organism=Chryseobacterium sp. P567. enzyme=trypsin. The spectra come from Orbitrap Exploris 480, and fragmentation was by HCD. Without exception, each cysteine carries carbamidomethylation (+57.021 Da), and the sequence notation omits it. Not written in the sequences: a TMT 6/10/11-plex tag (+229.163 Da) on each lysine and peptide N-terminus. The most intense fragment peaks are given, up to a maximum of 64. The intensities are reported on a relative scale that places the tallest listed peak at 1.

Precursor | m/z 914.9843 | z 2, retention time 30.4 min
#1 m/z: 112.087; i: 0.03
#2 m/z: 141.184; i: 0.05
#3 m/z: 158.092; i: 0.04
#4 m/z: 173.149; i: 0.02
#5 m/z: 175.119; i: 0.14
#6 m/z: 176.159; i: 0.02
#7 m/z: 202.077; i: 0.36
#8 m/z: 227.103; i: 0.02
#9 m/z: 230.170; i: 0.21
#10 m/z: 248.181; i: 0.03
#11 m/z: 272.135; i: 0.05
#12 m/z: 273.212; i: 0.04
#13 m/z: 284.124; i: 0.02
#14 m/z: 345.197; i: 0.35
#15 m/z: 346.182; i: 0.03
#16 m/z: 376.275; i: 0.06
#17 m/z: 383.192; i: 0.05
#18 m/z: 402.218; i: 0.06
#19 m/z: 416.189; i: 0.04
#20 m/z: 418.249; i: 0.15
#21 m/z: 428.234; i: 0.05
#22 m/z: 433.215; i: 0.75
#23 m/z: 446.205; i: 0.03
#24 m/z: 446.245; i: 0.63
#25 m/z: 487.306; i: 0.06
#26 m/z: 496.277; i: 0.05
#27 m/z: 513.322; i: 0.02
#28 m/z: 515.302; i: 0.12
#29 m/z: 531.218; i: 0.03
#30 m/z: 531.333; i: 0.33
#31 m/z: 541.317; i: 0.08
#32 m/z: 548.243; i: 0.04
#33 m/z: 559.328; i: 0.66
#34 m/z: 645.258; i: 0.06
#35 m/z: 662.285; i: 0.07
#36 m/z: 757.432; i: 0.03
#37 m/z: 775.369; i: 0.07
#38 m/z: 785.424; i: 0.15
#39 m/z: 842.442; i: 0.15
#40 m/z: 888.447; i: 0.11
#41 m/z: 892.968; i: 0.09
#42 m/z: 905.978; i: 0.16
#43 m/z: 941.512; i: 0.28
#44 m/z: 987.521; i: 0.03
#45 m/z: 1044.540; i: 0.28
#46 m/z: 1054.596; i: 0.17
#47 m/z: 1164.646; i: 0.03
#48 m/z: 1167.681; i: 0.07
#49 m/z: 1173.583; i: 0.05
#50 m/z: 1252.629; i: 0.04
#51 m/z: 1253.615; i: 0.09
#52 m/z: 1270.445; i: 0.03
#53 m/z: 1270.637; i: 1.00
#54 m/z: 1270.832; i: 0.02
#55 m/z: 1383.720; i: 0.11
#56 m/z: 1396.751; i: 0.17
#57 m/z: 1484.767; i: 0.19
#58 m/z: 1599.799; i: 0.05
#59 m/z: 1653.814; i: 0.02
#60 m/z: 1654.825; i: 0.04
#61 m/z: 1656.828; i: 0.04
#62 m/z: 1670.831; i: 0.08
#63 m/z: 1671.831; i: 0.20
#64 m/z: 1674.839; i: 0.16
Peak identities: {"175.119": "y1 +R", "346.182": "y3 +GN", "433.215": "y4 +S", "548.243": "y5 +D", "662.285": "y6 +N", "775.369": "y7 +I", "888.447": "y8 +I", "987.521": "y9 +V", "1044.540": "y10 +G", "1173.583": "y11 +E", "1270.637": "y12 +P", "1383.720": "y13 +L", "1484.767": "y14 +T", "345.197": "b1 +D", "446.245": "b2 +T", "559.328": "b3 +L", "785.424": "b5 +PE", "842.442": "b6 +G", "941.512": "b7 +V", "1054.596": "b8 +I", "1167.681": "b9 +I", "1396.751": "b11 +ND", "158.092": "y1-NH3", "272.135": "y2-NH3", "416.189": "y4-NH3", "531.218": "y5-NH3", "645.258": "y6-NH3", "1252.629": "y12-H2O", "1253.615": "y12-NH3", "428.234": "b2-H2O", "541.317": "b3-H2O", "418.249": "a2", "531.333": "a3", "757.432": "a5", "905.978": "precursor-H2O^2+", "227.103": "int. PE", "284.124": "int. PEG", "383.192": "int. PEGV", "496.277": "int. PEGVI", "112.087": "R-NH3 immonium", "230.170": "whole tag"}
Proposed peptide: DTLPEGVIINDSGNR
Chance of being right: 99%
PTMs: only the fixed ones
Chemical formula: C74[13C]4H130N21[15N]O28
Calculated mass: 1827.9529 Da
Mass error: +0.6 ppm
Intensity explained: 81%
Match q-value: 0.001
Source protein: Prolyl-tRNA synthetase (EU348_08325, A0A411DLE5)
Protein positions: 50-64
Precursor neutral mass: 1827.954 Da